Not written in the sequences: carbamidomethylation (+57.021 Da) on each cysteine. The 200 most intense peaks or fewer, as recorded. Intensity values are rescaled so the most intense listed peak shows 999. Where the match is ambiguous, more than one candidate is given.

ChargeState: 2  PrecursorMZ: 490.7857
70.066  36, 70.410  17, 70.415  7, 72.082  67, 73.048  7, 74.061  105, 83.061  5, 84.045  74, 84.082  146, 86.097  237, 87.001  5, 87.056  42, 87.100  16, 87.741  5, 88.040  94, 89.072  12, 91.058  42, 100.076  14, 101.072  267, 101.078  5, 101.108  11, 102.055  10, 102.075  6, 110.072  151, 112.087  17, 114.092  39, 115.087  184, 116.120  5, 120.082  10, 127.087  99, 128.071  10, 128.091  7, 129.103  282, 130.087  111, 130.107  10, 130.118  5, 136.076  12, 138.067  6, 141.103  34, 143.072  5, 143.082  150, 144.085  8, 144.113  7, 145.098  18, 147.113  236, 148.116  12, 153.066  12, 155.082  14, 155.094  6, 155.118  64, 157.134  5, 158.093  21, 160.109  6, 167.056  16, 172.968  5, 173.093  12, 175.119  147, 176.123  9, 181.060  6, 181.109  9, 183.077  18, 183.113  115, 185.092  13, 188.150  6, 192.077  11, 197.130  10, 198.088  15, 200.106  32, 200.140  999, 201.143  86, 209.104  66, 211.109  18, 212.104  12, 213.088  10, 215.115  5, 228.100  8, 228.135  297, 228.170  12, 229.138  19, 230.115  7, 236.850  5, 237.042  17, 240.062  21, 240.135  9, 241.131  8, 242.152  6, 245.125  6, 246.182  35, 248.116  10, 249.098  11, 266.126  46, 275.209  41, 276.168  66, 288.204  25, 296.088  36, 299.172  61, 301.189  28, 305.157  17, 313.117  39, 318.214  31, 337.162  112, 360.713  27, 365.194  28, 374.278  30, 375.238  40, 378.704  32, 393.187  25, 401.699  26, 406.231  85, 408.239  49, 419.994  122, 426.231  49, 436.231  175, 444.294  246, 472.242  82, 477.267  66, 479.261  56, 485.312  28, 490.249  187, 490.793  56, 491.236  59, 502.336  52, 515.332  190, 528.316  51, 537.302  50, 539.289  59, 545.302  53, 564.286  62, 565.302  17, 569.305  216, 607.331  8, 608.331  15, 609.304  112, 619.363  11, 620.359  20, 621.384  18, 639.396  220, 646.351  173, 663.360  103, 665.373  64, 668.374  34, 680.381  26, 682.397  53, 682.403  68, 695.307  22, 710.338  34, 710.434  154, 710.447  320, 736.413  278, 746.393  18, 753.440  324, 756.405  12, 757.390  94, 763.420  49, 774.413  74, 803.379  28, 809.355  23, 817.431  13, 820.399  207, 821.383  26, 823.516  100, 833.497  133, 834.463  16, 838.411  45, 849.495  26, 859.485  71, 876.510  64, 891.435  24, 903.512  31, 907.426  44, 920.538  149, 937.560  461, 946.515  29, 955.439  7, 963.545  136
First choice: NIAHQVK[+43.0058]K
Est. probability: 90%
Modifications: carbamylation on K7
Chemical formula: C42H73N15O12
Explained intensity: 40%
Bond coverage: 6 of 7
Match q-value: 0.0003
Precursor neutral mass: 979.557 Da
Peak identities: 200.140 a(2), 753.440 y(6), 228.135 b(2), 129.103 y(1)-H2O, 736.413 y(6)-NH3, 101.072 Q immonium, 86.097 L/I immonium, 147.113 y(1), 436.231 b(4), 110.072 H immonium, 84.082 K-NH3 immonium, 337.162 internal AHQ, 130.087 y(1)-NH3, 663.360 b(6), 201.143 a(2) iso1, 84.045 Q-NH3 immonium, 72.082 V immonium, 665.373 y(5)-NH3, 564.286 b(5), 299.172 b(3), 682.397 y(5), 528.316 y(4)-NH3, 408.239 a(4), 87.056 a(1), 318.214 y(2), 301.189 y(2)-NH3, 365.194 internal HQV, 849.495 y(7)-NH3, 229.138 b(2) iso1, 211.109 b(2)-NH3, 87.100 L/I immonium iso1, 834.463 b(7), 817.431 b(7)-NH3, 148.116 y(1) iso1, 101.108 K immonium, 130.107 y(1)-H2O iso1

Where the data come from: The sample under study is from Enterobacter cloacae. Recorded for this sample: strain: ATCC 23355; material: cell lysate; extract: streptavidin enrichment of click-labelled proteins. The proteins were cleaved with trypsin. Measurements were performed with Q Exactive Plus as the instrument. Fragment m/z values are singly charged equivalents where a charge could be assigned, and as recorded otherwise.